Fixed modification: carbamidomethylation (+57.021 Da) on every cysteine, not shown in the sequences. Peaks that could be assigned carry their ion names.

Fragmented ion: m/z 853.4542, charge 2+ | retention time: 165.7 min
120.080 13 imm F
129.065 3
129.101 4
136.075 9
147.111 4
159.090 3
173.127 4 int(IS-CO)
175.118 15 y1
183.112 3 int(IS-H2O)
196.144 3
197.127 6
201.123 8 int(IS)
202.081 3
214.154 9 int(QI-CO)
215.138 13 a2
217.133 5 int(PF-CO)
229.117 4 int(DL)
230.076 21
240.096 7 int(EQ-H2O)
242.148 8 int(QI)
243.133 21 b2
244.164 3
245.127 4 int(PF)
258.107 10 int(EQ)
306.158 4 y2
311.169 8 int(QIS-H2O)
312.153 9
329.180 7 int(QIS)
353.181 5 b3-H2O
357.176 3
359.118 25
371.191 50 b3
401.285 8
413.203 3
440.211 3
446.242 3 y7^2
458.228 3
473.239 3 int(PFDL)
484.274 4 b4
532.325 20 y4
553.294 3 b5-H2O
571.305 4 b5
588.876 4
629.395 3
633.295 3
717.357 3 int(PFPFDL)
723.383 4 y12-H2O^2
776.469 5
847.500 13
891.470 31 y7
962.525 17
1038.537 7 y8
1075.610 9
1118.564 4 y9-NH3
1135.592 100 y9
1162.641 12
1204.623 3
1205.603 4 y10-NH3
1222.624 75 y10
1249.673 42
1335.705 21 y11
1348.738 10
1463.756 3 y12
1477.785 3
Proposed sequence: LEQISPFPFDLIMR - 0.99
Formula: C80H124N18O21S
Theoretical neutral mass: 1704.8909 Da
Intensity explained: 67%
Backbone bonds with an ion: 9 of 13
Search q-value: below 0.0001
Neutral mass: 1704.894 Da
Order not shown by the fragments: L1-E2, P8-D10
Probable co-eluting peptide: NDEVSSLDAFLDLIR, 2+, precursor 853.93. Ions: 230.076 b2; 359.118 b3; 401.285 y3; 629.395 y5; 847.500 y7; 962.525 y8; 1075.610 y9; 1162.641 y10; 1249.673 y11; 1348.738 y12; 1477.785 y13

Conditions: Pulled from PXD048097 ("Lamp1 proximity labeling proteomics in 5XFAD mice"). The sample analysed here came from Mus musculus. Proximity labeling proteomics was used to identify the proteome of plaque-associated axonal spheroids in Alzheimer's disease model mice. Brain sections from 5XFAD mice were labeled using Lamp1 as the bait and compared with a control labeling reaction. Cleaved with trypsin. The peptide ions were fragmented by HCD; the mass spectrometer was Q Exactive.